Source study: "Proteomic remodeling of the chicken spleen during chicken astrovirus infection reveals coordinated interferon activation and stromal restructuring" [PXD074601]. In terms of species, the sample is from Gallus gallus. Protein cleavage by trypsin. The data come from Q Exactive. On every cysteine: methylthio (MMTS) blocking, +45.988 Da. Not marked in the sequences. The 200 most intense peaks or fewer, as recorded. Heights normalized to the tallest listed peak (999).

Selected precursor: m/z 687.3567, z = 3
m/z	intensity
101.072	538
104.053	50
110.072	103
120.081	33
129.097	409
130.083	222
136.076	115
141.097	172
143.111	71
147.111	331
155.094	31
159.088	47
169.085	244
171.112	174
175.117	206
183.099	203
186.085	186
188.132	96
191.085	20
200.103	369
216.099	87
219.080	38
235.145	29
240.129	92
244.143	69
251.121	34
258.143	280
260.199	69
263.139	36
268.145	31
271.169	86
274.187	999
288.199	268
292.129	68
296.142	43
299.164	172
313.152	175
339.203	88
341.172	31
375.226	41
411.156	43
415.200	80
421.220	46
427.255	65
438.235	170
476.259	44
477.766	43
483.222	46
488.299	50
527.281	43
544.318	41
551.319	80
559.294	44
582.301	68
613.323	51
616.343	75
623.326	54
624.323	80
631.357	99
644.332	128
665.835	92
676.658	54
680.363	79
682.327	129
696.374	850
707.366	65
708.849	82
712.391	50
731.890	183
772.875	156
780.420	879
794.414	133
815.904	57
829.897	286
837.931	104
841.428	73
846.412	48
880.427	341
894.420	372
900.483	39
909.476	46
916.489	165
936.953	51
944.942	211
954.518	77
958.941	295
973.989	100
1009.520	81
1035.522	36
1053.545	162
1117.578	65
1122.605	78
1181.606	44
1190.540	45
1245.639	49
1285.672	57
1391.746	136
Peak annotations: 147.111 y1, 438.235 y3, 551.319 y4, 680.363 y5, 916.489 y7, 1053.545 y8, 527.281 y8++, 1181.606 y9, 1391.746 y11, 696.374 y11++, 731.890 y12++, 780.420 y13++, 837.931 y14++, 973.989 y17++, 171.112 b2, 258.143 y2-NH3, 582.301 y9-H2O++, 936.953 y16-NH3++, 483.222 b5-H2O, 339.203 internal PLQ, 476.259 internal PLQH, 613.323 internal PLQHH, 712.391 internal PLQHHV, 101.072 imm(Q), 110.072 imm(H), 136.076 imm(Y)
Ranked matches:
1. LGQSDPAPLQHHVEIYQK | 99%
PTMs: none
Formula: C92H142N26O28
Calculated monoisotopic mass: 2059.0487 Da
Precursor error: -0.2 ppm
Backbone bonds with an ion: 13 of 17
From protein: Transketolase (TKT, F1P1A5)
Location: 187-204
Precursor neutral mass: 2059.048 Da
Order not shown by the fragments: Q3-S4, P8-L9, H12-V13, Y16-Q17